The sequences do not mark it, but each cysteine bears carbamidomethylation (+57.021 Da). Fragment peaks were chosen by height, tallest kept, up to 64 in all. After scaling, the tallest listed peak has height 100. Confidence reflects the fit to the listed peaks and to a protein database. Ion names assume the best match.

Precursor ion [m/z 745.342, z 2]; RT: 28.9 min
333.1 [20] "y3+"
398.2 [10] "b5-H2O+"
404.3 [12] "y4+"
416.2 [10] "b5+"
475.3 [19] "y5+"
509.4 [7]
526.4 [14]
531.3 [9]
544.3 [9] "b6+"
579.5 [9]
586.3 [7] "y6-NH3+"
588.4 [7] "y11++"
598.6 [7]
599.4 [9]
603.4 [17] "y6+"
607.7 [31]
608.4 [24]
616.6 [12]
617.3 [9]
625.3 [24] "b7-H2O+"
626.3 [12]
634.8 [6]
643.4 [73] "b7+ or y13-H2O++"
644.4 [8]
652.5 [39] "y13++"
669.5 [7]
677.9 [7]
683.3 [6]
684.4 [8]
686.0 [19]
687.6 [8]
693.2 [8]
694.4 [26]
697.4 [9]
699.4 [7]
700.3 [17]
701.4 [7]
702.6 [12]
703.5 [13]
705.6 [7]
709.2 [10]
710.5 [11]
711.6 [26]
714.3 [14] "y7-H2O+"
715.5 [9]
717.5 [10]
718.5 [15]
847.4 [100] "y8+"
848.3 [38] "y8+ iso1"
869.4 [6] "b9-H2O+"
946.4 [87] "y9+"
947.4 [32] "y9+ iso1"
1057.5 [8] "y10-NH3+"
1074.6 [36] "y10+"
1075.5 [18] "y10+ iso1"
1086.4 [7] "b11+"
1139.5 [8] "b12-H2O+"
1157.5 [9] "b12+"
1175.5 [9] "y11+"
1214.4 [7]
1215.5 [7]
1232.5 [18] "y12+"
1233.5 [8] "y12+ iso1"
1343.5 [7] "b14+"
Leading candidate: DAAGTQVDEQAAGEK
How sure: secure
Lower-ranked matches: -
Chemical formula: C59H96N18O27; Calculated mass: 1488.6692 Da; Share of listed intensity explained: 61%; Backbone bonds with an ion: 11 of 14; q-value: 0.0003; Taxon: Trypanosoma cruzi; Neutral mass: 1488.669 Da

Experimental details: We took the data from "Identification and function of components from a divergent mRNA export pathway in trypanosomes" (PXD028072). The sample was taken from Trypanosoma cruzi Dm28c. The sample: strain: Dm28c; treatment: pull-down bait TcSub2. The peptides come from proteins digested with trypsin. Instrument used: LTQ Orbitrap XL ETD. Fragment m/z values are accurate only to about 0.5.